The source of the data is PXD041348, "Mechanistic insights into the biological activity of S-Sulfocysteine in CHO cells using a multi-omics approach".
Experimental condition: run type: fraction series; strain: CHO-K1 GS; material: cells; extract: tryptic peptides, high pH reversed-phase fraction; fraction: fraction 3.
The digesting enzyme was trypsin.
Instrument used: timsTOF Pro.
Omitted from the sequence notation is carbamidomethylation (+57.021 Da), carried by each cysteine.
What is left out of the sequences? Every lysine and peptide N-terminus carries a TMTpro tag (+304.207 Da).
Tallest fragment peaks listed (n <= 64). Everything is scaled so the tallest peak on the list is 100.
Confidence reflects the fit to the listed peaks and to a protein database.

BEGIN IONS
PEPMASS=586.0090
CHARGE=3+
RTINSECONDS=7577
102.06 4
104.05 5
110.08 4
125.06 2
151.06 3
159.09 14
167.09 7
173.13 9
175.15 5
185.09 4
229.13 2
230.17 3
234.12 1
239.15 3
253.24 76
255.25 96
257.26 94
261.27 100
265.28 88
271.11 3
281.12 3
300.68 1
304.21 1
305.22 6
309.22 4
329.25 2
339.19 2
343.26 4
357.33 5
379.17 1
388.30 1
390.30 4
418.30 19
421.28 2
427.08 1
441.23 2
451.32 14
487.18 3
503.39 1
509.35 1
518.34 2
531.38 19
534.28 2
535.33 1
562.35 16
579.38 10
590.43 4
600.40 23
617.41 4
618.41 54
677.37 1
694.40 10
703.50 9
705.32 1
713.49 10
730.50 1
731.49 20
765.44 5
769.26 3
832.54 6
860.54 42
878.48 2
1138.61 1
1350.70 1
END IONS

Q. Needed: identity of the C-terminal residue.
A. K (lysine).

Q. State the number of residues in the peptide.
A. Number of residues: 10.

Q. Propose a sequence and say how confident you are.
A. ILSLEMADQK
Confidence: very high

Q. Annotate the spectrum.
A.
- y1, 451.32
- y2, 579.38
- y3, 694.40
- y4, 765.44
- y7, 1138.61
- b1, 418.30
- b2, 531.38
- b3, 618.41
- b4, 731.49
- b5, 860.54
- y2-NH3, 562.35
- y3-NH3, 677.37
- y3-NH3 2+, 339.19
- y5-H2O, 878.48
- b3-H2O, 600.40
- b4-H2O, 713.49
- a1, 390.30
- a2, 503.39
- a3, 590.43
- a4, 703.50
- a5, 832.54
- Imm-E, 102.06
- Imm-M, 104.05

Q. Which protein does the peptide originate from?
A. Small ribosomal subunit protein uS15m (Mrps15, A0A9J7GMX5), residues 117 to 126.

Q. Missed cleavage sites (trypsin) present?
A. Missed cleavages: none.

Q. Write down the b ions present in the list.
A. b1, b2, b3, b4 and b5.